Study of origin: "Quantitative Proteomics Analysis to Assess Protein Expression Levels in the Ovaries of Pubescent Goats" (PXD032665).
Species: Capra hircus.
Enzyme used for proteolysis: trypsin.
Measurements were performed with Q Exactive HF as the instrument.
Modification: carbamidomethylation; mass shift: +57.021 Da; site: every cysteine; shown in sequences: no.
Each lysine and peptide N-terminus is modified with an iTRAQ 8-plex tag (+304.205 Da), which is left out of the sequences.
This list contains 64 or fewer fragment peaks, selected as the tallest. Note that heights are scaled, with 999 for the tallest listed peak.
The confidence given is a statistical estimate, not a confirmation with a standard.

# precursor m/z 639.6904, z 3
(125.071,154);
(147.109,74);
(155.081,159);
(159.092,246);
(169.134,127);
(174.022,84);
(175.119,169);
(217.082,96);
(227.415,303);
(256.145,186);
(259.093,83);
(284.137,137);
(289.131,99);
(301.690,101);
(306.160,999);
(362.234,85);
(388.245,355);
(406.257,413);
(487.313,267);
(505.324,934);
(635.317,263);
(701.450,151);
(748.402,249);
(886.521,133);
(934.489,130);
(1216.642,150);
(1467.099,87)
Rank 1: TVPVAGGPWLITDMR
Probability correct: 0.99
Elemental formula: C80[13C]7H141N22[15N]O23S
Precursor error: -0.1 ppm
Intensity explained: 74%
Backbone bonds with an ion: 9 of 14
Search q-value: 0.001
Precursor neutral mass: 1916.049 Da
Assigned peaks: 175.119 = y1; 306.160 = y2; 635.317 = y5; 748.402 = y6; 934.489 = y7; 406.257 = b1; 505.324 = b2; 701.450 = b4; 886.521 = b7; 289.131 = y2-17; 487.313 = b2-18; 155.081 = GP internal; 217.082 = TD internal; 256.145 = PW-28 internal; 284.137 = PW internal; 159.092 = Imm-W